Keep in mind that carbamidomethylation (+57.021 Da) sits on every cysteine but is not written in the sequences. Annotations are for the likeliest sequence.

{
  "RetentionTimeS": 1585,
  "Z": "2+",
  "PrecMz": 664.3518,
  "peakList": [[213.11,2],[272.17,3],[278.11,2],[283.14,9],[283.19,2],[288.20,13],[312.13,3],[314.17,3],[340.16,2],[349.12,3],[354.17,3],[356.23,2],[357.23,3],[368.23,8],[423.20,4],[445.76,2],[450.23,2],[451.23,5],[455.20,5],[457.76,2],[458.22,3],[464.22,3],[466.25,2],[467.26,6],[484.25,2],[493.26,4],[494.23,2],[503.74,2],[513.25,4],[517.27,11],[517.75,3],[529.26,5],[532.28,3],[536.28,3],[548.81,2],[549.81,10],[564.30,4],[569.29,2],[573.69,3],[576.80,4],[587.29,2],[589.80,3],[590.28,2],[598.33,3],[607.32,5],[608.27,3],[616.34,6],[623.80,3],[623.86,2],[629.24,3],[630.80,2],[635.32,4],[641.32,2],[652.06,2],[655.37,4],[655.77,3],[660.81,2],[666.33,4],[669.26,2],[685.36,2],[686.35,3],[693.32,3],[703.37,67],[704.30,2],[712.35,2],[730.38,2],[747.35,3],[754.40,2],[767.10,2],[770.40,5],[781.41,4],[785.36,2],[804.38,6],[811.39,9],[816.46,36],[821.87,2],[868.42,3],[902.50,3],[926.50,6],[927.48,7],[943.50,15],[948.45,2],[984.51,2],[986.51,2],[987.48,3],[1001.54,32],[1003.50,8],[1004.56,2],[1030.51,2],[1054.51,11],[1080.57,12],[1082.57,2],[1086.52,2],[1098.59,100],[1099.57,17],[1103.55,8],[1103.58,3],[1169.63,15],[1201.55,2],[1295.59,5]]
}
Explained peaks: y10 (1098.59); y6 (703.37); y7 (816.46); y9 (1001.54); y11 (1169.63); y2 (288.20); y10-18 (1080.57); y4 (517.27); PGQ internal (283.14); y8-17 (927.48); y5 (616.34); y8-18 (926.50); b7-18 (607.32); y11-17(2+) (576.80); y5-18 (598.33); y6-17 (686.35); y6-18 (685.36); b6-18 (494.23); y9-17 (984.51)
Top candidate: ASAPGQISVNDLR, confident, 99%
Modified residues: none | Theoretical neutral mass: 1326.6892 Da | Precursor error: -0.1 ppm | Cleavages seen: 8 of 12 | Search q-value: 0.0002 | From protein: 3-dehydroquinate dehydratase (aroD, Q8X5X7) | Neutral mass: 1326.689 Da

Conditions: Species in the dataset: Saccharomyces cerevisiae and Escherichia coli str. K-12 substr. W3110. Sample conditions: extract: newly synthesised protein eluate (amino acid-blocked streptavidin beads). Cleavage enzyme: trypsin. Spectrometer: Bruker Daltonics timsTOF series.